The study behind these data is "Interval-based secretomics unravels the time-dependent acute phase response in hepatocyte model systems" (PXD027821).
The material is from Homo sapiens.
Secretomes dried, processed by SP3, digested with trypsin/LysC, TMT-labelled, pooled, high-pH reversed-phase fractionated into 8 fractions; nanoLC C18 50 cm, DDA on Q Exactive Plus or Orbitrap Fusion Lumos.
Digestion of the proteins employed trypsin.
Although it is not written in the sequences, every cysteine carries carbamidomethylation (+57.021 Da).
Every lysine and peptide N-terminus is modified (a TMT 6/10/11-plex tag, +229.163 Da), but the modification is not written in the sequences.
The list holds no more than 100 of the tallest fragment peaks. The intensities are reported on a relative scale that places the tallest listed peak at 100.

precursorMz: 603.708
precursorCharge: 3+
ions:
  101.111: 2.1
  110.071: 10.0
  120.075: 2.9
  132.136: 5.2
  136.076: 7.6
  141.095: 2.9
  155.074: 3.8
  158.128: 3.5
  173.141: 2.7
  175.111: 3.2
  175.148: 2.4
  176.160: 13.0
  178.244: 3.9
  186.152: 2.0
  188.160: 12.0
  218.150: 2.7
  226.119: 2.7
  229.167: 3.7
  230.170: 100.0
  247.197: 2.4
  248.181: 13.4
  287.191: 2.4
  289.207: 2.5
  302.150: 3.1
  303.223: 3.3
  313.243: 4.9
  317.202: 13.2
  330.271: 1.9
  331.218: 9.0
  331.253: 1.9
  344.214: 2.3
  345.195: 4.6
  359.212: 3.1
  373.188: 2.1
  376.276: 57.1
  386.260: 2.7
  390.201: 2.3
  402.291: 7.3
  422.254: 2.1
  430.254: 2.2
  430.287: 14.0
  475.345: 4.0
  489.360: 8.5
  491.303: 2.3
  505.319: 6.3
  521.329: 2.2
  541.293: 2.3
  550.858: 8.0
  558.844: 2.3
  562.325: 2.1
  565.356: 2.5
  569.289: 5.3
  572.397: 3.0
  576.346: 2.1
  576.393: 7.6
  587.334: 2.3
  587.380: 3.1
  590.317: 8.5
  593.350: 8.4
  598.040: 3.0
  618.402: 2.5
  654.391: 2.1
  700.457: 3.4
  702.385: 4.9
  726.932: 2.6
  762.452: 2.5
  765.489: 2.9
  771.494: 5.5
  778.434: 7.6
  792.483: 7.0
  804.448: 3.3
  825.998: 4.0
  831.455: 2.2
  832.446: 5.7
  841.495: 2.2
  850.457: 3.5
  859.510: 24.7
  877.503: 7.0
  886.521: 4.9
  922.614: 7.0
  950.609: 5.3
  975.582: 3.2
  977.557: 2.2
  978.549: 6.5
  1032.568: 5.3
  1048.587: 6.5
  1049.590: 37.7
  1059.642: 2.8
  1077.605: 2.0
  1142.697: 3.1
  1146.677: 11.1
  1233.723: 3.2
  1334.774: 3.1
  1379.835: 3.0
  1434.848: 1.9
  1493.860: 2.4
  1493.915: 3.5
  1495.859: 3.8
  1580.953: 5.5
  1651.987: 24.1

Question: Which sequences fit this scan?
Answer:
* SIYKPGQ[Deamidated]TVK | 98%

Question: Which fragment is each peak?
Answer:
mz,ion
376.276,y1
475.345,y2
576.393,y3
762.452,y5
859.510,y6
430.254,y6 2+
1379.835,y8
317.202,b1
430.287,b2
593.350,b3
950.609,b4
1233.723,b7
1334.774,b8
344.214,y4-H2O 2+
841.495,y6-H2O
289.207,a1
402.291,a2
565.356,a3
922.614,a4
136.076,imm. Y
230.170,cleaved tag